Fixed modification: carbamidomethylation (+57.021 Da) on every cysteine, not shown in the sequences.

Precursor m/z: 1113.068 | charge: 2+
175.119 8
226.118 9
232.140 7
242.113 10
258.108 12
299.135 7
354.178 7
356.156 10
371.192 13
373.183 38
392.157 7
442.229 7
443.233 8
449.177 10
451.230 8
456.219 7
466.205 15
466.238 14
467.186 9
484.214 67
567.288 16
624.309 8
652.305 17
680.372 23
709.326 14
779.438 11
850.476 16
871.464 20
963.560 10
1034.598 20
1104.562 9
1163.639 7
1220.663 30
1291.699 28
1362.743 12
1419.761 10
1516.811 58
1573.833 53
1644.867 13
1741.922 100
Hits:
1. PGSGGQPAGPGAAGEALAVLTSFGR - 99%
Calculated monoisotopic mass: 2224.1236 Da | Protein: Extended synaptotagmin-1 (ESYT1, Q9BSJ8) | Protein positions: 36-60 | Species: Homo sapiens | Neutral mass: 2224.121 Da | Order not shown by the fragments: P1-S3, S22-F23
Peaks accounted for:
175.119,y1
232.140,y2
466.238,y4
567.288,y5
680.372,y6
779.438,y7
850.476,y8
963.560,y9
1034.598,y10
1163.639,y11
1220.663,y12
1291.699,y13
1362.743,y14
1419.761,y15
1516.811,y16
1573.833,y17
1644.867,y18
1741.922,y19
871.464,y19^2+
242.113,b3
299.135,b4
356.156,b5
484.214,b6
652.305,b8
709.326,b9
466.205,b6-H2O
467.186,b6-NH3
456.219,a6
624.309,a8
1104.562,precursor-NH3^2+
226.118,QP internal
258.108,AGE internal
354.178,GQPA internal
371.192,GEAL internal
451.230,PAGPGA internal

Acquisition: Sample source (organism): Homo sapiens. Sample conditions: clinical group: histologically normal; time: adult; material: CD4+ T cells; extract: basic reversed-phase peptide fractionation; method: basic reversed-phase fractionation, LTQ Orbitrap Elite; fraction: 17. Peptide fragmentation: HCD.